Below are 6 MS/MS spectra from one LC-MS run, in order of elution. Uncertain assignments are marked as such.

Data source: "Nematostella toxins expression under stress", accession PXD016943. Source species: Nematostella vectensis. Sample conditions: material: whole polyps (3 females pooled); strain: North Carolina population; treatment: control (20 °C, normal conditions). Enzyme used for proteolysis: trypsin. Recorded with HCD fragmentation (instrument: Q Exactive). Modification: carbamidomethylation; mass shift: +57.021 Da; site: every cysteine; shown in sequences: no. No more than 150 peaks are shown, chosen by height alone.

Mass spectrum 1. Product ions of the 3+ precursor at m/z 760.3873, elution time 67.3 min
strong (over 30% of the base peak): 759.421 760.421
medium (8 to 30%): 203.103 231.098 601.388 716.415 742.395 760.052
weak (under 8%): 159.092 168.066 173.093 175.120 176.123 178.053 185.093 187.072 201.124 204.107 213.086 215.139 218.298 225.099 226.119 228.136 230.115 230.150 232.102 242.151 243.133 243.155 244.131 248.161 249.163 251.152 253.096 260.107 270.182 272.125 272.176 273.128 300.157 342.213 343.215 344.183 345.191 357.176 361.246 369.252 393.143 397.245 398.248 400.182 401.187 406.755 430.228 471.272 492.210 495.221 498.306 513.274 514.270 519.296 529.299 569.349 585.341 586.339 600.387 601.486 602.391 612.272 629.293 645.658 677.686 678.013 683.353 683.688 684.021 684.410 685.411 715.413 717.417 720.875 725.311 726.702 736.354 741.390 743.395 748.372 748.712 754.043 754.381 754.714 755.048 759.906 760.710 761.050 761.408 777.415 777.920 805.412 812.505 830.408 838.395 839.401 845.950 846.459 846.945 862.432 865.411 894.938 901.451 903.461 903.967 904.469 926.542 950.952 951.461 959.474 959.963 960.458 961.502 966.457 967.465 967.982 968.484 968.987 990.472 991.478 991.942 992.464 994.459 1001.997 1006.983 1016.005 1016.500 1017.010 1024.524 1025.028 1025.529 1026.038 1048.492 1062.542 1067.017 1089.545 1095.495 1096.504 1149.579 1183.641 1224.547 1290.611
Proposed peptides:
#1 TELEDHLQEEQNKVSHLTK as its M+1 isotope, near certain
Mods: none
Elemental formula: C96H156N28O36
Monoisotopic mass: 2277.1237 Da
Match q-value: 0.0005
Protein: Myosin motor domain-containing protein (NEMVEDRAFT_v1g60683, A7RUF8)
Position in protein: 286-304
Observed mass: 2278.140 Da (M+1 peak)
Order taken from the database: T1-E2, T18-K19
Annotated peaks:
- a2, 203.103
- a2 13C, 204.107
- b2-18, 213.086
- y2-18, 230.150
- b2, 231.098
- b2 13C, 232.102
- y2, 248.161
- y2 13C, 249.163
- internal-NKV, 342.213
- b3, 344.183
- y3, 361.246
- y7^2, 406.755
- internal-LEDH, 495.221
- y4, 498.306
- y9-17^2, 519.296
- y5, 585.341
- y5 13C, 586.339
- y16^3, 645.658
- y17^3, 683.353
- y17^3 13C, 683.688
- y17^3 13C2, 684.021
- y6, 684.410
- y6 13C, 685.411
- y12^2, 720.875
- b6, 725.311
- parent-18^3, 754.043
- parent-17^3, 754.381
- parent-17^3 13C, 754.714
- parent-17^3 13C2, 755.048
- parent^3, 760.052
- y13^2, 777.415
- y13^2 13C, 777.920
- y7, 812.505
- b7, 838.395
- b7 13C, 839.401
- y14^2, 845.950
- y15-17^2, 894.938
- y15^2, 903.461
- y15^2 13C, 903.967
- y15^2 13C2, 904.469
- y8, 926.542
- b16-17^2, 950.952
- b16-17^2 13C, 951.461
- y16-17^2, 959.474
- b8, 966.457
- b8 13C, 967.465
- y16^2, 967.982
- y16^2 13C, 968.484
- y16^2 13C2, 968.987
- b17-18^2, 1006.983
- b17^2, 1016.005
- b17^2 13C, 1016.500
- b17^2 13C2, 1017.010
- y17^2, 1024.524
- y17^2 13C, 1025.028
- y17^2 13C2, 1025.529
- y17^2 13C3, 1026.038
- b9, 1095.495
- b9 13C, 1096.504
- y10, 1183.641
- b10, 1224.547

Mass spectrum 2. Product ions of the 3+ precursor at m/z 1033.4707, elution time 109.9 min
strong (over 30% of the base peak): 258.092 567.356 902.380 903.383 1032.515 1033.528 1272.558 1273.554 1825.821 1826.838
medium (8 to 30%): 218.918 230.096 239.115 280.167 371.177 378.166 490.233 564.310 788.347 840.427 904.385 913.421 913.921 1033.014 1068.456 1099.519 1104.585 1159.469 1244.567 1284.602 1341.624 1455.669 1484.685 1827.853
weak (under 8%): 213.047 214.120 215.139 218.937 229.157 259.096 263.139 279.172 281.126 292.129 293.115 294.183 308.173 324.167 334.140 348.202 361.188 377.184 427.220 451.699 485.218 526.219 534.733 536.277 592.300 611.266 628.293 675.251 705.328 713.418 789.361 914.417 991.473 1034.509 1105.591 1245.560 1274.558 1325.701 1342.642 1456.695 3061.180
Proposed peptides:
#1 RCENDLNPCIPCLNGGQCVEFNGVFK as its M+1 isotope, very likely
Mods: only the fixed ones
Elemental formula: C129H201N39O42S4
Monoisotopic mass: 3096.3674 Da
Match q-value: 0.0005
Protein: EGF-like domain-containing protein (NEMVEDRAFT_v1g136382, A7SX74)
Position in protein: 151-176
Observed mass: 3097.390 Da (M+1 peak)
Order taken from the database: R1-D5, P8-C9, P11-L13, G16-Q17, C18-V19, E20-F21, N22-V24, F25-K26
Annotated peaks:
- internal-PC-28, 230.096
- internal-PC, 258.092
- internal-PC 13C, 259.096
- y2, 294.183
- internal-PCI, 371.177
- b7^2, 451.699
- internal-LNPC, 485.218
- internal-VEFN, 490.233
- y5, 564.310
- b5, 675.251
- b6, 788.347
- y7, 840.427
- b7, 902.380
- b7 13C, 903.383
- b7 13C2, 904.385
- y16^2, 913.421
- y16^2 13C, 913.921
- y16^2 13C2, 914.417
- y9, 1099.519
- b9, 1159.469
- b10, 1272.558
- b10 13C, 1273.554
- b10 13C2, 1274.558
- y11, 1284.602
- y12, 1341.624
- y13, 1455.669
- y16, 1825.821
- y16 13C, 1826.838
- y16 13C2, 1827.853

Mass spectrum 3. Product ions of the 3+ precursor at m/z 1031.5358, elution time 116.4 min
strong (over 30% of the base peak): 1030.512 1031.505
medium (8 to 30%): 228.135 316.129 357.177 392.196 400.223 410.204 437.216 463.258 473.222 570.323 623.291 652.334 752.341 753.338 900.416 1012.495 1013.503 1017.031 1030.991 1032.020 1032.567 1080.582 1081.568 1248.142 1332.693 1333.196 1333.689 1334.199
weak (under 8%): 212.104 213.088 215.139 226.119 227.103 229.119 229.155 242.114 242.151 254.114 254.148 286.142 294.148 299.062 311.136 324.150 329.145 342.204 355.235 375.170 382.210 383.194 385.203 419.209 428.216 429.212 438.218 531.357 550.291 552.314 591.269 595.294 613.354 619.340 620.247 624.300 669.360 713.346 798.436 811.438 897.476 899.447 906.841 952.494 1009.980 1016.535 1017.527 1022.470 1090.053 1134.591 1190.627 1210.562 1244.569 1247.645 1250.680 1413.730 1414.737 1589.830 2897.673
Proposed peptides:
#1 GPSSVGLDISFPGVEHVYGIPEHADSLALK as its M+1 isotope, very likely
Mods: none
Elemental formula: C140H215N35O44
Monoisotopic mass: 3090.5662 Da
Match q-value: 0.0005
Protein: Glucosidase II subunit alpha (NEMVEDRAFT_v1g238696, A7RJ81)
Position in protein: 239-268
Observed mass: 3091.586 Da (M+1 peak)
Order taken from the database: G1-S3, G6-L7, I9-S10, P12-V17, G19-I20, P21-D25, S26-K30
Annotated peaks:
- b3, 242.114
- internal-GLD, 286.142
- b4-18, 311.136
- b4, 329.145
- internal-LDI, 342.204
- internal-PGVE, 383.194
- a5, 400.223
- b5-18, 410.204
- b5, 428.216
- y5, 531.357
- b8, 713.346
- y19^2, 1016.535
- y19^2 13C, 1017.031
- y19^2 13C2, 1017.527
- y10, 1080.582
- y20-17^2, 1081.568
- y20^2, 1090.053
- y23^2, 1247.645
- y23^2 13C, 1248.142
- y12, 1250.680
- y25^2, 1332.693
- y25^2 13C, 1333.196
- y25^2 13C2, 1333.689
- y25^2 13C3, 1334.199
- y13, 1413.730
- y13 13C, 1414.737

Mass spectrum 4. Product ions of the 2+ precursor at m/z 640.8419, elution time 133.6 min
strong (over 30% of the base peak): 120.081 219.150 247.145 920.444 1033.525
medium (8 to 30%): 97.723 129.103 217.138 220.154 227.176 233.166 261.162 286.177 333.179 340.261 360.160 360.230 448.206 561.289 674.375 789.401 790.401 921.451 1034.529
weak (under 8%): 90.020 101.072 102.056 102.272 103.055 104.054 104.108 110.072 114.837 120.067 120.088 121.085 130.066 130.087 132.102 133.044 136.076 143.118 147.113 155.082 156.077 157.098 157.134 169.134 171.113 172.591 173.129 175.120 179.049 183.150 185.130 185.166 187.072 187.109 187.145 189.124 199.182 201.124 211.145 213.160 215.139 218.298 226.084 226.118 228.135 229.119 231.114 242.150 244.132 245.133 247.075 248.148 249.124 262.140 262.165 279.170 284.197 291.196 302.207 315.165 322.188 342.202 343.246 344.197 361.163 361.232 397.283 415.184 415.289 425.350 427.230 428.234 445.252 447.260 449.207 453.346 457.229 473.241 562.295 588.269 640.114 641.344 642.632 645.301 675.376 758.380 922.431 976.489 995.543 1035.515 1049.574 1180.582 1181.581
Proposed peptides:
#1 VFLMDLLDADK as its M+1 isotope, near certain
Mods: none
Elemental formula: C58H94N12O18S
Monoisotopic mass: 1278.6530 Da
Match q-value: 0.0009
Protein: EF-hand domain-containing protein (NEMVEDRAFT_v1g236565, A7RRJ5)
Position in protein: 135-145
Observed mass: 1279.669 Da (M+1 peak)
Order taken from the database: V1-F2
Annotated peaks:
- M immonium, 104.054
- F immonium, 120.081
- F immonium 13C, 121.085
- y1-18, 129.103
- y1-17, 130.087
- y1, 147.113
- internal-DA, 187.072
- internal-LL-28, 199.182
- internal-DL-28, 201.124
- internal-LM-28, 217.138
- a2, 219.150
- a2 13C, 220.154
- internal-LL, 227.176
- internal-DL, 229.119
- internal-FL-28, 233.166
- y2-18, 244.132
- internal-LM, 245.133
- internal-MD, 247.075
- b2, 247.145
- b2 13C, 248.148
- internal-FL, 261.162
- y2, 262.140
- internal-FL 13C, 262.165
- y3-18, 315.165
- y3, 333.179
- internal-DLL, 342.202
- internal-LMD, 360.160
- b3, 360.230
- internal-LMD 13C, 361.163
- b3 13C, 361.232
- internal-LDAD, 415.184
- y4, 448.206
- y4 13C, 449.207
- internal-DLLD, 457.229
- internal-LMDL, 473.241
- y5, 561.289
- y5 13C, 562.295
- y6, 674.375
- y6 13C, 675.376
- y7, 789.401
- y7 13C, 790.401
- y8, 920.444
- y8 13C, 921.451
- y9, 1033.525
- y9 13C, 1034.529

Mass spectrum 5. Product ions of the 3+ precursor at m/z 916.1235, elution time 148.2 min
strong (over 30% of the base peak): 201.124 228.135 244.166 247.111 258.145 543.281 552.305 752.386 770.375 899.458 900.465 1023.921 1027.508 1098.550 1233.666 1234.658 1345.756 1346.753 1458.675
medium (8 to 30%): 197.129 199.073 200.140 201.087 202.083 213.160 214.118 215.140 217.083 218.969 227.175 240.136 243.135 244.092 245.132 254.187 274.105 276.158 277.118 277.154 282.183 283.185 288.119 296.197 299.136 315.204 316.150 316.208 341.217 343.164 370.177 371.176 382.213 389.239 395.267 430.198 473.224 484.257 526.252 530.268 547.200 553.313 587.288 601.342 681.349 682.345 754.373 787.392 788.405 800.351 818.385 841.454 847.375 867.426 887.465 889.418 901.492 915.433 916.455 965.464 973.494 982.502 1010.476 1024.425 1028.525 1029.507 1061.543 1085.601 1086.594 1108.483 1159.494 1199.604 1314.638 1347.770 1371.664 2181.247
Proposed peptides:
#1 LSDNLLMLVTGESGDTAQFAEYIEK as its M+2 isotope, near certain
Mods: none
Elemental formula: C120H190N28O43S
Monoisotopic mass: 2743.3262 Da
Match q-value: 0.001
Protein: Proteasome subunit beta (NEMVEDRAFT_v1g193516, A7STW4)
Position in protein: 38-62
Observed mass: 2745.349 Da (M+2 peak)
Order taken from the database: L1-S2, L6-M7, L8-E12, E24-K25
Annotated peaks:
- b2, 201.124
- y2-18, 258.145
- internal-GES, 274.105
- y2, 276.158
- internal-TGE, 288.119
- b3, 316.150
- internal-NLL, 341.217
- internal-DNL, 343.164
- y3, 389.239
- b4, 430.198
- b5-17, 526.252
- b5, 543.281
- y4, 552.305
- y4 13C, 553.313
- y5, 681.349
- y6, 752.386
- b7-17, 770.375
- b7, 787.392
- y7, 899.458
- y7 13C, 900.465
- y8-17, 1010.476
- y8, 1027.508
- y9, 1098.550
- y10, 1199.604
- y11, 1314.638
- y12, 1371.664
- y13, 1458.675

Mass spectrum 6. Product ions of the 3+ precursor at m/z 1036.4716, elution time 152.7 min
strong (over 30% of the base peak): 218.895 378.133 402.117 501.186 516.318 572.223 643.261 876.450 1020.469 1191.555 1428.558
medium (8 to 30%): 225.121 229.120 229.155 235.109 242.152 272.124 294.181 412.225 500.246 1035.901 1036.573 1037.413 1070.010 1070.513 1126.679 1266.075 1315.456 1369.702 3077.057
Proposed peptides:
#1 ISFDDFNEVMTDWMLDRDPQEEVFK as its M+1 isotope, toss-up
Observed mass: 3106.393 Da (M+1 peak)
Annotated peaks:
- y2, 294.181
- internal-FDD, 378.133
- internal-LDRD, 500.246
- y7, 876.450
- y16^2, 1020.469
- y17^2, 1070.010
- y17^2 13C, 1070.513
- y19^2, 1191.555